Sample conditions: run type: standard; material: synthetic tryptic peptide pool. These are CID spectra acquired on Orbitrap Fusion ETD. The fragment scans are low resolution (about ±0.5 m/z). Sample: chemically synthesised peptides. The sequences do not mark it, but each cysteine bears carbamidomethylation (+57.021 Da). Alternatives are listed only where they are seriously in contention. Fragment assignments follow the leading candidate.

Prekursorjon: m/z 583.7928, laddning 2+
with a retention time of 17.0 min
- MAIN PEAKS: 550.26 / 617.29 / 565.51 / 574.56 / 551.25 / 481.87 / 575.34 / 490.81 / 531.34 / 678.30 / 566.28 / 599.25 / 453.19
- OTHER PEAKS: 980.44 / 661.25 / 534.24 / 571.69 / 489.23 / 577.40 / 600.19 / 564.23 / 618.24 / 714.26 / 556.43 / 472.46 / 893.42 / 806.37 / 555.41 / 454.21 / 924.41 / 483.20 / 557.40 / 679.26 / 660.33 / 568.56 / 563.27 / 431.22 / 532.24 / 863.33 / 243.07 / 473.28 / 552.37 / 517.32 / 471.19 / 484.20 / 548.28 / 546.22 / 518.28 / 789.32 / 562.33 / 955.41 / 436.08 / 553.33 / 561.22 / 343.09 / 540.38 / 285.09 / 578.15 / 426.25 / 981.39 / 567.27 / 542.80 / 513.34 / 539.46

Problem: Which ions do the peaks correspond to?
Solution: 243.07 y2+ | 453.19 y4+ | 550.26 y5+ | 678.30 y6+ | 806.37 y7+ | 893.42 y8+ | 980.44 y9+ | 490.81 y9++ | 534.24 y10++ | 489.23 b5+ | 617.29 b6+ | 714.26 b7+ | 924.41 b9+ | 531.34 b10++ | 660.33 y6-H2O+ | 661.25 y6-NH3+ | 789.32 y7-NH3+ | 481.87 y9-H2O++ | 343.09 b4-H2O+ | 471.19 b5-H2O+ | 599.25 b6-H2O+ | 574.56 precursor-H2O++ | 454.21 y4+ 13C | 551.25 y5+ 13C | 618.24 b6+ 13C | 679.26 y6+ 13C | 981.39 y9+ 13C

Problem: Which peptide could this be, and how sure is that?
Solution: VSSSQQPPLHS
Est. probability: 0.99

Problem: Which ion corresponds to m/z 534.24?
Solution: The ion y10++ accounts for m/z 534.24: the last 10 residues (SSSQQPPLHS), charge 2+.

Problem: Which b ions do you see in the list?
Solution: b5, b6, b7, b9 and b10.